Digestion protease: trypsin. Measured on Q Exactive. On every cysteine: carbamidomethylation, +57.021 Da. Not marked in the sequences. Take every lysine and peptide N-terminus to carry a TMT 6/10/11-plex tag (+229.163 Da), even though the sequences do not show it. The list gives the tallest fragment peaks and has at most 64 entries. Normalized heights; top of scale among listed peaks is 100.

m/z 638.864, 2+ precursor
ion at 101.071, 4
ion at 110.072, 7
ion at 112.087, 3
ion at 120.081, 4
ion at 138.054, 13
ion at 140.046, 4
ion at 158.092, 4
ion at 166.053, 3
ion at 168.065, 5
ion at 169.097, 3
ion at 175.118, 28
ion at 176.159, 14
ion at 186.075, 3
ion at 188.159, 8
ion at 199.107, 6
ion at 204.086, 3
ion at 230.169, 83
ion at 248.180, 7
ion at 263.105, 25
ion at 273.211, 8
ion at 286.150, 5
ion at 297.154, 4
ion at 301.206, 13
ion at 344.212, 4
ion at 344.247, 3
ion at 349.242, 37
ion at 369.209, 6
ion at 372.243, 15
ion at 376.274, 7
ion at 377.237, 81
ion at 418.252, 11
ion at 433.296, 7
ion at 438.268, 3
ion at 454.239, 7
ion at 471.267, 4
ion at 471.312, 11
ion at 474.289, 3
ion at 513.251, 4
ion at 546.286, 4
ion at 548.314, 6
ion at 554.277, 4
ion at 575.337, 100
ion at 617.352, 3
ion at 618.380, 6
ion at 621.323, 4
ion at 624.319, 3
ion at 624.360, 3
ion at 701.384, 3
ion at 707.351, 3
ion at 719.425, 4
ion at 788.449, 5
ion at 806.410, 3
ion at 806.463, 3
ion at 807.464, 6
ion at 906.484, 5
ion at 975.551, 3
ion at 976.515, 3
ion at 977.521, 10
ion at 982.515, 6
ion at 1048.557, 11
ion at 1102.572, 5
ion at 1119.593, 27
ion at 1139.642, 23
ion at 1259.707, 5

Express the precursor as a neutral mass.
Result 1275.713 Da; calc: (m/z − 1.00728) × 2.

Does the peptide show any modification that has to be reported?
None to report.

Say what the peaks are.
175.118 [y1 +R] | 471.267 [y4 +PAQ] | 806.410 [y7 +FTS] | 976.515 [y9 +AV] | 301.206 [b1 +A] | 372.243 [b2 +A] | 471.312 [b3 +V] | 618.380 [b4 +F] | 719.425 [b5 +T] | 806.463 [b6 +S] | 158.092 [y1-NH3] | 286.150 [y2-NH3] | 454.239 [y4-NH3] | 788.449 [b6-H2O] | 273.211 [a1] | 344.247 [a2] | 101.071 [Q immonium] | 112.087 [R-NH3 immonium] | 120.081 [F immonium] | 230.169 [intact tag]

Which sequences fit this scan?
AAVFTSPAQR, confident

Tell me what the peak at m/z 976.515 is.
m/z 976.515 is y9: the last 9 residues (AVFTSPAQR), charge 1+.

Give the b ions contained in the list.
b1, b2, b3, b4, b5 and b6.

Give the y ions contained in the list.
y1, y4, y7 and y9.